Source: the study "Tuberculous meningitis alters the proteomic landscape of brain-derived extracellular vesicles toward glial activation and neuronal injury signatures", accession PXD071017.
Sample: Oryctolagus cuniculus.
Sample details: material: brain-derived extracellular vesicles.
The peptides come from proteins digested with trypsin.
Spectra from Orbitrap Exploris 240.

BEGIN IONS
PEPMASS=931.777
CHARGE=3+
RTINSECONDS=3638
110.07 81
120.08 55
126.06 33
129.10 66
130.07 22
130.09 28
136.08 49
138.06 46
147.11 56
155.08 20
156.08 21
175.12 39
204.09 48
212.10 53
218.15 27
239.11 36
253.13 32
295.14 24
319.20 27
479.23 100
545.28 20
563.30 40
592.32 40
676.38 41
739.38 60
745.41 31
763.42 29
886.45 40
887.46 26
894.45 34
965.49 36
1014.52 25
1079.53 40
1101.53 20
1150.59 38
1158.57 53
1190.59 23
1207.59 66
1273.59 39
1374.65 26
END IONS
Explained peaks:
immonium H	110.07
immonium F	120.08
y1-H2O	129.10
y1-NH3	130.09
y1	147.11
int GP	155.08
int PN	212.10
y2	218.15
b2	239.11
int FF	295.14
y3	319.20
y4	479.23
y5	592.32
y6	739.38
y7	886.45
y8	1014.52
y9	1101.53
y10	1158.57
Best match: HTGPGVLSM(ox)ANAGPNTNGSQFFIC(cam)TAK
Confidence in the match: 0.80
Next best: HTGPGLVSM(ox)ANAGPNTNGSQFFIC(cam)TAK (0.10)
Two adjacent residues could be the other way round.
Precursor neutral mass: 2792.309 Da